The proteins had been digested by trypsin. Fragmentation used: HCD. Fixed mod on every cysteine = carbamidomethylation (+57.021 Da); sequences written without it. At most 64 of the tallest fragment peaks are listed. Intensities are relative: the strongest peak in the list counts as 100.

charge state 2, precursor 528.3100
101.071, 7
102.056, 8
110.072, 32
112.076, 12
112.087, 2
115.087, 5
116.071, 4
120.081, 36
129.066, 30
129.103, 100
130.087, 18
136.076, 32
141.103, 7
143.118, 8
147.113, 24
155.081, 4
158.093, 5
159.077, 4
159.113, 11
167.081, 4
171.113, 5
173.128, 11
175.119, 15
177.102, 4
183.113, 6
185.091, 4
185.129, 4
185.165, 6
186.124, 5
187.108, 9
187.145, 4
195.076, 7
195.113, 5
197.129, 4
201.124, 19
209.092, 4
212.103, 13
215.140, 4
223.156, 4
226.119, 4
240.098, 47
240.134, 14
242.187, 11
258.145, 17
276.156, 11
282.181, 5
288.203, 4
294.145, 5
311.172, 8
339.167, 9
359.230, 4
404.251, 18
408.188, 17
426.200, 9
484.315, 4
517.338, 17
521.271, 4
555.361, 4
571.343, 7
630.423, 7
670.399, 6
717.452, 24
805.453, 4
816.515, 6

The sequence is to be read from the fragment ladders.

The 2+ precursor at m/z 528.3100 corresponds to a neutral mass of 1054.605 Da.

y series read C-terminus first; origin at water plus a proton (19.018):
y1 147.113: +128.095 = K
y2 276.156: +129.043 = E
y3 404.251: +128.095 = K
y4 517.338: +113.087 = L/I
y5 630.423: +113.085 = L/I
y6 717.452: +87.029 = S
y7 816.515: +99.063 = V
Delta mass, final y ion to intact peptide (MH+): 239.10 = an unresolved gap

The b series is read from the N-terminus and starts from a proton (1.007):
b? 240.098: +239.091 = an unresolved gap
b? 339.167: +99.069 = V
b? 426.200: +87.033 = S

These singly charged ions give only part of the sequence: <239.091>VSLLKEK. I and L are not distinguished.

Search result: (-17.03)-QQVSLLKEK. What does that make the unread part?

The gap of 239.091 is (-17.03)-QQ, calculated 239.091.
Total: 1054.602 Da calculated, 1054.605 Da from the precursor.

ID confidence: secure, 99%
Fragment matches:
| m/z | ion |
|---|---|
| 129.103 | y(1)-H2O |
| 240.098 | b(2) |
| 717.452 | y(6) |
| 147.113 | y(1) |
| 404.251 | y(3) |
| 130.087 | y(1)-NH3 |
| 517.338 | y(4) |
| 258.145 | y(2)-H2O |
| 408.188 | b(4)-H2O |
| 212.103 | a(2) |
| 276.156 | y(2) |
| 339.167 | b(3) |
| 426.200 | b(4) |
| 102.056 | immonium E |
| 311.172 | a(3) |
| 101.071 | immonium Q |
| 630.423 | y(5) |
| 816.515 | y(7) |
| 521.271 | b(5)-H2O |
| 484.315 | internal-LLKE |
| 359.230 | y(6)^2+ |